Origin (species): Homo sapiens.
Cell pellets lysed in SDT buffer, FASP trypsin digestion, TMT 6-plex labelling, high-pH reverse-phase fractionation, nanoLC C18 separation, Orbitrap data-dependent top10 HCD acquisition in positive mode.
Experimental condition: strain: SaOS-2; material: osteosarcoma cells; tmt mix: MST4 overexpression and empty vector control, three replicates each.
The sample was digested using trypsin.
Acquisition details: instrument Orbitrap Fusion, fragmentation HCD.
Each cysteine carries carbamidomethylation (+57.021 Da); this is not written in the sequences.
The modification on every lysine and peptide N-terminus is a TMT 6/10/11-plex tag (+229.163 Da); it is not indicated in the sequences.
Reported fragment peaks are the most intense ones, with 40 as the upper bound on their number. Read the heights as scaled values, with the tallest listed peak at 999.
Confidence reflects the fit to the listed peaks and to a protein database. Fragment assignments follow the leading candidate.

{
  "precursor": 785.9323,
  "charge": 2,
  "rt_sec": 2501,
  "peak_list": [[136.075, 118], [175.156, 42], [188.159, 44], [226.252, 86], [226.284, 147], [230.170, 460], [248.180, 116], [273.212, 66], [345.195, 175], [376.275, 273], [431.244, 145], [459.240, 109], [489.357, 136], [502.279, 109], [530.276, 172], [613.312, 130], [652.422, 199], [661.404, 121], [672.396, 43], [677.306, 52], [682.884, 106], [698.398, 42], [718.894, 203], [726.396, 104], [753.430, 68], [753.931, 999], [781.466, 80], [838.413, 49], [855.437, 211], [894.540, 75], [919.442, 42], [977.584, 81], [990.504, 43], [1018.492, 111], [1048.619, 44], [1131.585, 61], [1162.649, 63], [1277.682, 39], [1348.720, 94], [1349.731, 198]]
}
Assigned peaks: 136.08 [immonium Y] | 230.17 [intact tag] | 345.20 [b1] | 376.28 [y1] | 431.24 [a2] | 459.24 [b2] | 489.36 [y2] | 502.28 [a3] | 530.28 [b3] | 613.31 [b4-CH4SO] | 652.42 [y3] | 677.31 [b4] | 726.40 [b5-CH4SO] | 753.93 [precursor-CH4SO²⁺] | 781.47 [y4] | 855.44 [b6-CH4SO] | 894.54 [y5] | 919.44 [b6] | 977.58 [y6-CH4SO] | 1048.62 [y7-CH4SO] | 1131.59 [b8-CH4SO]
Shortlist:
* DNAM(ox)LEYLK (prob. 99%)
Modified residues: oxidation on M4
Chemical formula: C64[13C]8H117N13[15N]2O21S
Monoisotopic mass: 1569.8478 Da
Precursor mass error: +1.4 ppm
Share of listed intensity explained: 69%
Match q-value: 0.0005
Neutral mass: 1569.850 Da